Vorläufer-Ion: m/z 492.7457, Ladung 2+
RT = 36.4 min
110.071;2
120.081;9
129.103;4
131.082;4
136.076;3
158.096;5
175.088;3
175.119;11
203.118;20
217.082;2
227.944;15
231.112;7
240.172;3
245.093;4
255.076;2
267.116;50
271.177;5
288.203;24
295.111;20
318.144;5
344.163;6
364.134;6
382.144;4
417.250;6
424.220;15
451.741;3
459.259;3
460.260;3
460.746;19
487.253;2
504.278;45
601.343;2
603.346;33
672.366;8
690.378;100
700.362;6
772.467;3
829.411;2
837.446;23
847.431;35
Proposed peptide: M[Oxidation]FSVSELR
Confidence: confident, 99%
Modifications: oxidation on M1; Molecular formula: C42H69N11O14S; Calculated monoisotopic mass: 983.4746 Da; Mass error: +2.3 ppm; Bonds covered: 7 of 7; Protein: Cytochrome P450 1A (LOC101707509, A0AAX6QKG7); Position in protein: 1-8; Organism: Heterocephalus glaber
Peak annotations: 120.081 -> imm(F), 175.119 -> y1, 217.082 -> internal-SE, 231.112 -> b2-CH4SO, 267.116 -> a2, 271.177 -> y2-NH3, 288.203 -> y2, 295.111 -> b2, 318.144 -> b3-CH4SO, 364.134 -> b3-H2O, 382.144 -> b3, 417.250 -> y3, 460.746 -> prec-CH4SO++, 487.253 -> y4-NH3, 504.278 -> y4, 603.346 -> y5, 672.366 -> y6-H2O, 690.378 -> y6, 837.446 -> y7

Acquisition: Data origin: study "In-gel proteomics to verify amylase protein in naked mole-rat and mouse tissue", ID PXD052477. Organisms in this study: Mus musculus and Heterocephalus glaber. Enzyme used for proteolysis: trypsin. Tandem mass spectra were obtained on Orbitrap Exploris 480 by means of HCD fragmentation.